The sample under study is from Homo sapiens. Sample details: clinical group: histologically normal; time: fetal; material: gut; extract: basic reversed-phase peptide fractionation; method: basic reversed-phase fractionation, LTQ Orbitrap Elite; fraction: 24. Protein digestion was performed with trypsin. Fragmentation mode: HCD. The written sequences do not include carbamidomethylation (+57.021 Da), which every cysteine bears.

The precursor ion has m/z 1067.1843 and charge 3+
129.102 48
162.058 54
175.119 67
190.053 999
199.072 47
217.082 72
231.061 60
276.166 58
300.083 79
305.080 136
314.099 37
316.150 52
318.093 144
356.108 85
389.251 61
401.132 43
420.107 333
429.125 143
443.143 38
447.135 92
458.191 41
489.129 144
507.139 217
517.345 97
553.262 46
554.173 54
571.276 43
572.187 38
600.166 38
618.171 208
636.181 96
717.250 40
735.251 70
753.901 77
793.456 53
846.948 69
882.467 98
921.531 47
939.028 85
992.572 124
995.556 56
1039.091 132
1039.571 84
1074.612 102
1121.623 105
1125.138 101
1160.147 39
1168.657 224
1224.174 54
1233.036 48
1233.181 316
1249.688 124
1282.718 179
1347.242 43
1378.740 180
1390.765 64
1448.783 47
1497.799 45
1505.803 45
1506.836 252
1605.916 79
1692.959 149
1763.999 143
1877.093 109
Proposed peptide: [Acetyl]-M[Oxidation]DDSEVESTASILASVKEQEAQFEKLTR - 99%
Modifications: acetylation on the N-terminus and oxidation on M1
Calculated monoisotopic mass: 3198.5238 Da
Mass error: +2.3 ppm
Matched intensity: 52%
Cleavages seen: 15 of 27
Neutral mass: 3198.531 Da
Ion assignments: 162.06 a1, 175.12 y1, 190.05 b1, 199.07 int. SE-H2O, 217.08 int. SE, 231.06 int. DD, 276.17 y2, 300.08 int. DDS-H2O, 305.08 b2, 316.15 int. SEV, 318.09 int. DDS, 356.11 b3-CH4SO, 389.25 y3, 420.11 b3, 443.14 b4-CH4SO, 447.14 int. DDSE, 458.19 int. EQEA, 489.13 b4-H2O, 507.14 b4, 517.35 y4, 572.19 b5-CH4SO, 618.17 b5-H2O, 636.18 b5, 735.25 b6, 753.90 y12²⁺, 793.46 y6, 846.95 y14²⁺, 882.47 y15²⁺, 995.56 y17²⁺